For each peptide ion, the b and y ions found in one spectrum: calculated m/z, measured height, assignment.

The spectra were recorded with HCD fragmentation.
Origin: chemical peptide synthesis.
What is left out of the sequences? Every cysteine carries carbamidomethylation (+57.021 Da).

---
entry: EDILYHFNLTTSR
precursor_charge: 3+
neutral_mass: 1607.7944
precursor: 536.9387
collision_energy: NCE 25
mass_to_charge: [232.6268, 245.0768, 262.1510, 358.1609, 363.1987, 464.2463, 488.2540, 569.7856, 577.3304, 626.3276, 682.8697, 691.3734, 740.3832, 838.4418, 975.5007, 1032.4785]
intensity: [3, 11, 3, 4, 25, 41, 35, 100, 11, 97, 33, 9, 11, 17, 3, 1]
ann: ["y4++", "b2", "y2", "b3", "y3", "y4", "y8++", "y9++", "y5", "y10++", "y11++", "y6", "y12++", "y7", "y8", "b8"]

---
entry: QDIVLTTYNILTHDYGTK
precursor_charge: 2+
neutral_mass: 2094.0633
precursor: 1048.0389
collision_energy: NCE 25
mass_to_charge: [357.1768, 456.2453, 468.2453, 569.3293, 720.3311, 821.3788, 869.9542, 926.4962, 934.4629, 1048.5310, 1161.6150, 1324.6532, 1425.7009, 1526.7485, 1639.8326]
intensity: [4, 4, 3, 1, 2, 4, 1, 6, 2, 100, 5, 3, 5, 7, 4]
ann: ["b3", "b4", "y4", "b5", "y6", "y7", "y15++", "y16++", "y8", "b9", "b10", "y11", "y12", "y13", "y14"]

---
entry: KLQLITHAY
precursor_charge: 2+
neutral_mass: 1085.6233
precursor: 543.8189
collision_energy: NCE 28
mass_to_charge: [182.0812, 242.1863, 253.1183, 370.2449, 390.1772, 417.7634, 423.2294, 453.2820, 483.3289, 491.2249, 596.4130, 604.3090, 697.4607, 717.3930, 834.5196, 845.4516, 905.5567, 958.5356]
intensity: [17, 9, 25, 9, 17, 100, 6, 90, 7, 30, 15, 16, 28, 25, 26, 35, 2, 35]
ann: ["y1", "b2", "y2", "b3", "y3", "b7++", "y7++", "b8++", "b4", "y4", "b5", "y5", "b6", "y6", "b7", "y7", "b8", "y8"]

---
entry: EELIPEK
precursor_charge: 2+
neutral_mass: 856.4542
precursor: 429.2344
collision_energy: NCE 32
mass_to_charge: [147.1128, 259.0925, 276.1554, 372.1765, 373.2082, 486.2922, 599.3763]
intensity: [28, 7, 11, 2, 100, 11, 7]
ann: ["y1", "b2", "y2", "b3", "y3", "y4", "y5"]

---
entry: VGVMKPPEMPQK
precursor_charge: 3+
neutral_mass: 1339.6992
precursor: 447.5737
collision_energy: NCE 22
mass_to_charge: [147.1128, 157.0972, 256.1656, 372.2242, 413.7100, 477.7575, 503.2646, 543.2777, 592.8120, 621.3227, 729.3600, 826.4128]
intensity: [2, 9, 3, 3, 8, 7, 2, 14, 23, 100, 2, 22]
ann: ["y1", "b2", "b3", "y3", "y7++", "y8++", "y4", "y9++", "y10++", "y11++", "y6", "y7"]

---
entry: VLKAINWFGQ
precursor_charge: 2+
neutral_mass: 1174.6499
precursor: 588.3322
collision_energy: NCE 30
mass_to_charge: [147.0764, 204.0979, 213.1598, 341.2547, 351.1663, 412.2918, 413.2527, 525.3759, 537.2456, 639.4188, 651.2885, 825.4981, 963.5047, 972.5665, 1029.5880, 1076.5887]
intensity: [100, 85, 15, 5, 29, 22, 4, 23, 8, 13, 9, 27, 29, 18, 9, 5]
ann: ["y1", "y2", "b2", "b3", "y3", "b4", "b7++", "b5", "y4", "b6", "y5", "b7", "y8", "b8", "b9", "y9"]

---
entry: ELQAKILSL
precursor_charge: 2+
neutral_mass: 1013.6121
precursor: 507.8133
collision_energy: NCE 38
mass_to_charge: [132.1019, 219.1339, 243.1339, 332.2180, 371.1925, 442.2296, 570.3246, 573.3970, 644.4341, 683.4086, 772.4927, 796.4927]
intensity: [80, 100, 11, 5, 14, 9, 3, 15, 21, 16, 6, 4]
ann: ["y1", "y2", "b2", "y3", "b3", "b4", "b5", "y5", "y6", "b6", "y7", "b7"]

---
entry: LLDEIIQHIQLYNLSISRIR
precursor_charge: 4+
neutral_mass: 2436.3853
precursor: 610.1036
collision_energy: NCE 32
mass_to_charge: [175.1190, 227.1754, 342.2024, 471.2449, 538.3110, 561.3250, 581.0004, 584.3290, 617.8669, 618.6951, 656.3898, 658.8823, 681.8962, 699.4040, 717.4038, 731.4523, 737.7463, 775.4410, 806.9677, 870.9970, 927.5391, 984.0811]
intensity: [9, 30, 9, 17, 14, 5, 3, 4, 8, 23, 23, 2, 36, 18, 2, 2, 100, 23, 67, 62, 37, 8]
ann: ["y1", "b2", "b3", "b4", "b9++", "y9++", "y14+++", "b5", "y10++", "y15+++", "y16+++", "b11++", "y11++", "y17+++", "b18+++", "y6", "y18+++", "y19+++", "y13++", "y14++", "y15++", "y16++"]

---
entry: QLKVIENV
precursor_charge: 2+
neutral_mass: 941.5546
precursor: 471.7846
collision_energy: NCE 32
mass_to_charge: [118.0863, 232.1292, 242.1499, 291.7023, 361.1718, 370.2449, 413.2451, 469.3133, 474.2558, 582.3973, 701.4192, 711.4399, 814.5033, 825.4828]
intensity: [100, 84, 33, 2, 5, 20, 20, 71, 5, 33, 29, 42, 5, 20]
ann: ["y1", "y2", "b2", "b5++", "y3", "b3", "b7++", "b4", "y4", "b5", "y6", "b6", "y7", "b7"]

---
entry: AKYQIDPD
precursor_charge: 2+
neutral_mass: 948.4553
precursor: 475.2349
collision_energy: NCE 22
mass_to_charge: [200.1394, 231.0975, 346.1245, 360.1898, 363.2027, 408.7162, 459.2086, 491.2613, 604.3453, 719.3723, 750.3304]
intensity: [9, 100, 29, 4, 2, 3, 2, 6, 15, 53, 4]
ann: ["b2", "y2", "y3", "b6++", "b3", "b7++", "y4", "b4", "b5", "b6", "y6"]

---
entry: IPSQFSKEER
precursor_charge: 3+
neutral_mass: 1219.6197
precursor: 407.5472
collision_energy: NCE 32
mass_to_charge: [175.1190, 211.1441, 281.1532, 304.1616, 324.6692, 394.7187, 398.2034, 433.2041, 462.2327, 505.7487, 554.2751, 561.2991, 648.3311, 795.3995, 923.4581, 1010.4902]
intensity: [30, 3, 4, 47, 4, 3, 17, 33, 14, 93, 71, 21, 78, 100, 32, 60]
ann: ["y1", "b2", "y4++", "y2", "y5++", "b7++", "y6++", "y3", "y7++", "y8++", "y9++", "y4", "y5", "y6", "y7", "y8"]

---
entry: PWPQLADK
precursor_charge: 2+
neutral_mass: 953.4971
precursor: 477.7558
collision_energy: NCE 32
mass_to_charge: [147.1128, 262.1397, 284.1393, 333.1768, 336.1898, 381.1921, 429.2294, 446.2609, 509.2507, 574.3195, 671.3723, 857.4516]
intensity: [6, 4, 38, 6, 7, 1, 2, 16, 3, 4, 100, 8]
ann: ["y1", "y2", "b2", "y3", "y6++", "b3", "y7++", "y4", "b4", "y5", "y6", "y7"]

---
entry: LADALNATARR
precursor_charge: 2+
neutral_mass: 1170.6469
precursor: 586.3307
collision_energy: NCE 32
mass_to_charge: [175.1190, 185.1284, 287.6746, 300.1554, 344.6961, 371.1925, 401.2381, 436.7567, 484.2766, 494.2701, 503.3049, 529.7887, 574.3420, 688.3849, 801.4689, 872.5061, 987.5330, 997.5425]
intensity: [19, 9, 4, 19, 2, 13, 4, 100, 3, 14, 2, 9, 5, 8, 3, 1, 4, 11]
ann: ["y1", "b2", "y5++", "b3", "y6++", "b4", "y7++", "y8++", "b5", "y9++", "y4", "y10++", "y5", "y6", "y7", "y8", "y9", "b10"]

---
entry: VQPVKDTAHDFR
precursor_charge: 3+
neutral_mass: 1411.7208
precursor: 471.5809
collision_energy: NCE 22
mass_to_charge: [228.1343, 322.1874, 373.6826, 495.2436, 544.7778, 546.2776, 593.3042]
intensity: [21, 6, 2, 3, 1, 1, 100]
ann: ["b2", "y2", "y6++", "y8++", "y9++", "b10++", "y10++"]